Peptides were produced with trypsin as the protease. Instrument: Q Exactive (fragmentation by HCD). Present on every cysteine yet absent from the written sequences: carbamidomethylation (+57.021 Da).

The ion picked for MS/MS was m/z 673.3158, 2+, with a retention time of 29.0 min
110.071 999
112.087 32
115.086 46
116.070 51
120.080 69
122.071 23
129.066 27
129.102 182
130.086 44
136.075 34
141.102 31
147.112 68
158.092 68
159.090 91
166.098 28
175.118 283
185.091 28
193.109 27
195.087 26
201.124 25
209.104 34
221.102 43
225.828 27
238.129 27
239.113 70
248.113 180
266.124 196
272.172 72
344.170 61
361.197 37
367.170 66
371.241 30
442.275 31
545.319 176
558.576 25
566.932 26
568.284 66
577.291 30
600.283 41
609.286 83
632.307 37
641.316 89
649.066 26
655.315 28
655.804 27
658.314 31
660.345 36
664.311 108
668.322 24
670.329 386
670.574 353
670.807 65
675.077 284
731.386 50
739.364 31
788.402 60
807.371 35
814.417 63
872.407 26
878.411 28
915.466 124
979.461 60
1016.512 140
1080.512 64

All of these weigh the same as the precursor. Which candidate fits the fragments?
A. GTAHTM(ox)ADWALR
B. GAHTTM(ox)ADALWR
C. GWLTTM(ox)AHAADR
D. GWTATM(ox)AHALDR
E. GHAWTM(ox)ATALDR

GAHTTM(ox)ADALWR, labeled B. Count the b and y ions that match: 7 for A, 12 for B, 1 for C, 1 for D and 4 for E.

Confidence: near certain
Peak identities: y1 175.12, y2 361.20, y4 545.32, y5 660.35, y6 731.39, y7 878.41, y8 979.46, y9 1080.51, y10++ 609.29, b2 129.07, b3 266.12, b4 367.17, y1-NH3 158.09, y2-NH3 344.17, y7-CH4SO 814.42, y8-CH4SO 915.47, y9-CH4SO 1016.51, y10-CH4SO++ 577.29, y10-H2O++ 600.28, b3-H2O 248.11, a3 238.13, prec-CH4SO++ 641.32, prec-H2O++ 664.31, internal-AH 209.10, internal-HT-H2O 221.10, internal-HT 239.11, H immonium 110.07, R-NH3 immonium 112.09, W immonium 159.09